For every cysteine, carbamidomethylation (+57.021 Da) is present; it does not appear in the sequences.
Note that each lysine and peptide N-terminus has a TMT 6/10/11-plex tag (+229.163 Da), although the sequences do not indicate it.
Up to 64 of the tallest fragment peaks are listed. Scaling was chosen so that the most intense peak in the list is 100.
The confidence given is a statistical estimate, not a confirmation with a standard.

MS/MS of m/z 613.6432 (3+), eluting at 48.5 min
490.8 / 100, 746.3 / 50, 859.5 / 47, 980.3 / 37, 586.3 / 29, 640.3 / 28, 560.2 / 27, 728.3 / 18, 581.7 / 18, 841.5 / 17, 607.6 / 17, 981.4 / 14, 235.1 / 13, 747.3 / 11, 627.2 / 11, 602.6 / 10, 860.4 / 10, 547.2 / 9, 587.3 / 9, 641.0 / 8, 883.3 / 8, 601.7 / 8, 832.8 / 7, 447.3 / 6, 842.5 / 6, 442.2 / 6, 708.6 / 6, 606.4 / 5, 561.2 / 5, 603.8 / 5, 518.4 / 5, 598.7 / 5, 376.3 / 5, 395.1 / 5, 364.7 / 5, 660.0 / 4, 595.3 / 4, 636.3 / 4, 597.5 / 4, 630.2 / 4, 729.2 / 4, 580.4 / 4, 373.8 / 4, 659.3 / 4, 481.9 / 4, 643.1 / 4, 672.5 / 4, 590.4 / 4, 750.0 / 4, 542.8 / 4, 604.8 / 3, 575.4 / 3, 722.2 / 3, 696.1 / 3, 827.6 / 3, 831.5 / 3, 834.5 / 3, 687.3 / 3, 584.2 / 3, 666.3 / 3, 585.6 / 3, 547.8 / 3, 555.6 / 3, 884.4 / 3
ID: SQDVSIPHCPAGWR
Est. probability: 0.99
Modifications: only the fixed ones
Molecular formula: C77[13C]4H124N23[15N]O23S
Bonds covered: 6 of 13
Specificity: one end was not made by the enzyme
Matched peaks:
mz,ion
442.2,y_7^2+
490.8,y_8^2+
547.2,y_9^2+ or b_8^2+
560.2,b_3
561.2,b_3 iso1
586.3,y_5
587.3,y_5 iso1
607.6,parent-H2O^3+
627.2,b_9^2+
640.3,y_11^2+
659.3,b_4
728.3,b_5-H2O or y_6-H2O
746.3,y_6 or b_5
832.8,b_13^2+
841.5,b_6-H2O
859.5,b_6
860.4,b_6 iso1
883.3,y_7
884.4,y_7 iso1
980.3,y_8
981.4,y_8 iso1

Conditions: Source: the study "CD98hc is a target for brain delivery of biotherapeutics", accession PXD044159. Organism(s): Homo sapiens. Digest: trypsin. Acquired on Orbitrap Fusion with CID. Fragment m/z values are accurate only to about 0.5.